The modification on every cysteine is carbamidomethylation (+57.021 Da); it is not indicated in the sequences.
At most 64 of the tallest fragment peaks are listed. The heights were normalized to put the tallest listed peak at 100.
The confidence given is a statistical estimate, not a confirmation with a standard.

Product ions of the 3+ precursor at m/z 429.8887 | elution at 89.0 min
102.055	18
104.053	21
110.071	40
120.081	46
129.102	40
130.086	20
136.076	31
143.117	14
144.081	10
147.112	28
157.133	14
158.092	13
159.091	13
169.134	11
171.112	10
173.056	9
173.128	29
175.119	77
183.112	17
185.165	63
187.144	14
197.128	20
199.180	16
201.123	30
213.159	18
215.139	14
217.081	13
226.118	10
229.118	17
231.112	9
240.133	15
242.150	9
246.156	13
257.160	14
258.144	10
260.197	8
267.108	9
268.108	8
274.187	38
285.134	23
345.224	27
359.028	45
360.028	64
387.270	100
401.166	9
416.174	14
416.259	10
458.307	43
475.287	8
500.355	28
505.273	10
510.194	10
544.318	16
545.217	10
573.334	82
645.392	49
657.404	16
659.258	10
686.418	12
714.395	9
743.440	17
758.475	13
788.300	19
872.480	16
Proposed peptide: MFHENELLVR (firm)
Modifications: none
Formula: C57H90N16O16S
Monoisotopic mass: 1286.6441 Da
Mass error: +0.1 ppm
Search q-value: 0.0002
Observed mass: 1286.644 Da
Order taken from the database: M1-F2
Fragment matches:
Imm-E 102.06
Imm-M 104.05
Imm-H 110.07
Imm-F 120.08
y1-NH3 158.09
y1 175.12
y2-NH3 257.16
y2 274.19
y3 387.27
b3 416.17
y4 500.36
y8(2+) 505.27
int(HENE) 510.19
b4 545.22
b5 659.26
y6 743.44
b6 788.30
y7 872.48

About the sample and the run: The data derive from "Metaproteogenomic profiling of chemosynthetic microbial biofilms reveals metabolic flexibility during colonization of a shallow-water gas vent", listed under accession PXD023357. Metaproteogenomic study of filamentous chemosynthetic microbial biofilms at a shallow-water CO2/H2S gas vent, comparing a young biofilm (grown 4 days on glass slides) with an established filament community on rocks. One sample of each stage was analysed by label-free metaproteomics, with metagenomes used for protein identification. Protein cleavage by trypsin.